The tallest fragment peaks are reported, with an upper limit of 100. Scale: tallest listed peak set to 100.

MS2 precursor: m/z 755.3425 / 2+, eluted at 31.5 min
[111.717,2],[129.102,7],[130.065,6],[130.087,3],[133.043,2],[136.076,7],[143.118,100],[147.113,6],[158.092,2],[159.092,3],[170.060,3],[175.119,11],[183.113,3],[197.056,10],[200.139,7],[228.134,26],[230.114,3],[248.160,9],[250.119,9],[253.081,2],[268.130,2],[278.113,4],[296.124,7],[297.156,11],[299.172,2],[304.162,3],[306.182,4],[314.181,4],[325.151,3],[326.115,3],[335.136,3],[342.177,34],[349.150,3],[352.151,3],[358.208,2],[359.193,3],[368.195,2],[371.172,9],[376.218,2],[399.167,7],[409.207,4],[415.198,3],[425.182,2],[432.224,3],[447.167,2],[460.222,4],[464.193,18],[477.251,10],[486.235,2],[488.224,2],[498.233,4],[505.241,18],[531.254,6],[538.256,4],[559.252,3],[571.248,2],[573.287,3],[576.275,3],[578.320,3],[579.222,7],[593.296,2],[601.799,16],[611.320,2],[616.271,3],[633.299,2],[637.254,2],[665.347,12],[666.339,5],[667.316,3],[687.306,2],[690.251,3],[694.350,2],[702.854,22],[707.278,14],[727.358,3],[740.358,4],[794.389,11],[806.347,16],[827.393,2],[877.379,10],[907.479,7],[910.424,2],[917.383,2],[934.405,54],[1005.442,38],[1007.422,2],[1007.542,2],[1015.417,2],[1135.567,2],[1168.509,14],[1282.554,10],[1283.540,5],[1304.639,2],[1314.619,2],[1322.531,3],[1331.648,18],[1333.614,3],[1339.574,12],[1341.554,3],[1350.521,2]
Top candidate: (+57.02)-LGNYAGAVQDC(+57.02)ER
How sure: moderate, 75%
Runners-up: something else, very weak, 25%
Identified fragments: 143.12 (a1), 934.41 (y8), 1005.44 (y9), 342.18 (b3), 228.13 (b2), 464.19 (y3), 505.24 (b4), 806.35 (y6), 707.28 (y5), 1168.51 (y10), 1339.57 (y12), 175.12 (y1), 1282.55 (y11), 877.38 (y7), 250.12 (int(NY-CO)), 579.22 (y4), 136.08 (imm. Y), 200.14 (a2), 278.11 (int(NY)), 314.18 (a3), 335.14 (int(GNY)), 690.25 (y5-NH3), 349.15 (int(NYA)), 325.15 (b3-NH3), 616.27 (b6-NH3), 576.28 (b5), 304.16 (y2), 559.25 (b5-NH3), 133.04 (imm. C(cam)), 447.17 (y3-NH3), 158.09 (y1-NH3), 687.31 (b7-NH3), 633.30 (b6), 917.38 (y8-NH3), 299.17 (int(AVQ))

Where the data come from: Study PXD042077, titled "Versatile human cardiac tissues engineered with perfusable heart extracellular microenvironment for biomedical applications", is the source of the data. This one is from Sus scrofa domesticus. Porcine hearts decellularized and processed to ECM hydrogel; bottom-up proteomics digestion; LC-MS/MS on Q Exactive HF. Experimental condition: material: decellularized heart extracellular matrix hydrogel. The protease used was trypsin. The peptide ions were fragmented by HCD; the mass spectrometer was Q Exactive HF.